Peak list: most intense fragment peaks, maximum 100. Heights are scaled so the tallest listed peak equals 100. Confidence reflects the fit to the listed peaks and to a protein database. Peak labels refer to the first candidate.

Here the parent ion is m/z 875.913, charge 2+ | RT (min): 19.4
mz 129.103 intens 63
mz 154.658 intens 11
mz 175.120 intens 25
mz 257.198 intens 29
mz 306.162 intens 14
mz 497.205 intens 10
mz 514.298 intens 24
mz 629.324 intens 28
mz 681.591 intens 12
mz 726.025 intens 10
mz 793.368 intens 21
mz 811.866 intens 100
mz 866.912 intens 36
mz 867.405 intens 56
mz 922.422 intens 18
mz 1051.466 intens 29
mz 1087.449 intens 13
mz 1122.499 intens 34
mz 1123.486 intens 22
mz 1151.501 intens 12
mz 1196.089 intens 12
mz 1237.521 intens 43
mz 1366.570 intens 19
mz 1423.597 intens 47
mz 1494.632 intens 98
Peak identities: 175.12 [y1 +R]; 306.16 [y2 +M]; 793.37 [y6]; 922.42 [y7 +E]; 1051.47 [y8 +E]; 1122.50 [y9 +A]; 1237.52 [y10 +D]; 1366.57 [y11 +E]; 1423.60 [y12 +G]; 1494.63 [y13 +A]; 811.87 [y14^2 +K]; 257.20 [b2 +KK]; 514.30 [b5 +AGE]; 629.32 [b6 +D]; 866.91 [prec-H2O^2]; 867.41 [prec-NH3^2]
Candidate peptides: {"KKAGEDAEEMVQEMR": "very strong, 99%"}
Modified residues: none | Chemical formula: C70H119N21O27S2 | Calculated mass: 1749.8026 Da | Matched intensity: 79% | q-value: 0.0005 | Precursor neutral mass: 1749.811 Da

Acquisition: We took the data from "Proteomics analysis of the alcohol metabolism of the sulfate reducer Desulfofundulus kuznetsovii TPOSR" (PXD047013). The sample comes from Desulfofundulus sp. TPOSR. Sample conditions: strain: TPOSR (DSM 110707); genome: GCF_011393055.1; material: cells; time: mid-exponential phase. The digestion used trypsin. Precursors were fragmented using HCD; instrument: Orbitrap Exploris 480.